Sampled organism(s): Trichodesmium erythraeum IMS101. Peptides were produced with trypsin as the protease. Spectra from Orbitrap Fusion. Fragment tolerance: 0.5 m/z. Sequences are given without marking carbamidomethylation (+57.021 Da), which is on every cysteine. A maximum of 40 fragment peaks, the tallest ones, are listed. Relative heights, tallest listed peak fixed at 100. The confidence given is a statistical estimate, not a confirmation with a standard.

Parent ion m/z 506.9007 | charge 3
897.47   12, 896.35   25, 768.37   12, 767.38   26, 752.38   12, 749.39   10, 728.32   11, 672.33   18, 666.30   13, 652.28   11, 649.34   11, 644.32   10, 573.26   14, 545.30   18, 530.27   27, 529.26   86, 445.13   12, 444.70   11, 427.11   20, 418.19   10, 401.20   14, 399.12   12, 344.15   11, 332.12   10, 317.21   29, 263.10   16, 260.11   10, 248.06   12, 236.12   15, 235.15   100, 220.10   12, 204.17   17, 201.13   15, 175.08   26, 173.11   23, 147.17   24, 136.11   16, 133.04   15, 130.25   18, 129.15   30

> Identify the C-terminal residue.
Lysine [K].

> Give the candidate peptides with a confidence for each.
DFCSLETHPDIGK
Reliability: 0.99

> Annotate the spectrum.
- y1 +K, 147.17
- y2 +G, 204.17
- y3 +I, 317.21
- y5 +PD, 529.26
- y6 +H, 666.30
- y7 +T, 767.38
- y8 +E, 896.35
- b2 +DF, 263.10
- b6, 752.38
- b7^2 +T, 427.11
- y1-H2O, 129.15
- y7-H2O, 749.39
- b7-H2O^2, 418.19
- a2, 235.15
- y6-NH3 or b11-H2O^2, 649.34
- y5+i, 530.27
- y7+i, 768.37
- y8+i, 897.47

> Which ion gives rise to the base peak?
The signal at m/z 235.15 is annotated a2: the first 2 residues (DF), charge 1+, minus CO.